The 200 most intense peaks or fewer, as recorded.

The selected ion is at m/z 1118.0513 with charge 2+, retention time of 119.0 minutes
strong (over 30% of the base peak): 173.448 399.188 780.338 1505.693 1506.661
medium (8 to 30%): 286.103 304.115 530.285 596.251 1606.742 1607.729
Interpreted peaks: y5 (596.251); y7 +PS (780.338); y14 (1505.693); y15 +T (1606.742); b3 +SES (304.115); b5 +LL (530.285); b3-H2O (286.103); b4-H2O (399.188)
Rank 1: SESLLVTPSADILEPSPHPDM
Est. probability: 0.90
Precursor mass error: +4.6 ppm
From protein: Sestrin-2 (SESN2, P58004)
Residues: 292-312
Protein's organism: Homo sapiens
Specificity: one end was not made by the enzyme
Residues the ladder does not order: S1-S3, P8-E14, P15-S16, P17-M21

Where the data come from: The sample is from Homo sapiens. The proteins had been digested by trypsin. Run on Orbitrap Fusion, fragmented with HCD.